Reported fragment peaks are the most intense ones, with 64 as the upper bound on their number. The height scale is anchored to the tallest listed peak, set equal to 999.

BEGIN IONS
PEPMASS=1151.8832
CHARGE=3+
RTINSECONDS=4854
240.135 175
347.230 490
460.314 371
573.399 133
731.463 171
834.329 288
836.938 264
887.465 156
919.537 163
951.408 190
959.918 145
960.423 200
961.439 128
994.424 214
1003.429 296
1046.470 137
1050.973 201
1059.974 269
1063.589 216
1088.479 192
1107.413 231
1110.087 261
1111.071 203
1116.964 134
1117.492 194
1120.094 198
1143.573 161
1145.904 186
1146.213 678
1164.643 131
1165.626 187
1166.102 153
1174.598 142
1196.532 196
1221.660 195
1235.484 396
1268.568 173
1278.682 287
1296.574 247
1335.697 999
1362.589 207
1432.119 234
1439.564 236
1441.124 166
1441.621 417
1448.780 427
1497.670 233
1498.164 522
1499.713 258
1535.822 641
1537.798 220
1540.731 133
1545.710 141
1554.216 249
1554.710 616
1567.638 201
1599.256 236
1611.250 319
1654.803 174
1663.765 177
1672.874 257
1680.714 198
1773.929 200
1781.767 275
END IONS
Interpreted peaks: y(3) = 347.230, y(4) = 460.314, y(5) = 573.399, y(7) = 731.463, y(9) = 919.537, y(11) = 1063.589, y(12) = 1164.643, y(13) = 1221.660, y(14) = 1278.682, y(15) = 1335.697, y(16) = 1448.780, y(17) = 1535.822, y(18) = 1672.874, y(18)++ = 836.938, y(19) = 1773.929, y(19)++ = 887.465, y(23)++ = 1110.087, b(7) = 834.329, b(10) = 1235.484, b(12) = 1439.564, b(13) = 1567.638, b(14) = 1680.714, b(15) = 1781.767, b(16)++ = 959.918, b(17)++ = 1003.429, b(18)++ = 1059.974, b(19)++ = 1088.479, b(25)++ = 1296.574, b(28)++ = 1441.124, b(29)++ = 1497.670, b(30)++ = 1554.216, y(30)-NH3++ = 1554.710, b(2)-H2O = 240.135, b(16)-NH3++ = 951.408, b(17)-H2O++ = 994.424, b(18)-H2O++ = 1050.973, b(28)-H2O++ = 1432.119, b(30)-NH3++ = 1545.710, p-H2O+++ = 1145.904, p-NH3+++ = 1146.213, b(16)++ iso1 = 960.423, b(28)++ iso1 = 1441.621, b(29)++ iso1 = 1498.164
Top hit: KEAESC(pam)DC(cam)LQGFQLTHSLGGGTGSGMGTLLISK, 35%; or KEAESC(pam)DC(cam)LQGFQLTHSLGGGTGSGMGTLLLSK, 35%
Mass alone cannot separate the I and L versions.
Measured neutral mass: 3452.628 Da

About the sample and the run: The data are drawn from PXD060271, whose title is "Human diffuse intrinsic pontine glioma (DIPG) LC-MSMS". Sample from Homo sapiens. Whole cell lysates pulled down with anti-Flag affinity gel; eluates run on SDS-PAGE, Coomassie-stained, all bands excised and in-gel digested; LC-MS/MS on Q Exactive HF; proteins searched against human UniProt at 1% FDR. Experimental condition: material: cells; extract: anti-Flag immunoprecipitation. The proteins had been digested by trypsin. Which instrument and fragmentation? Q Exactive HF and HCD.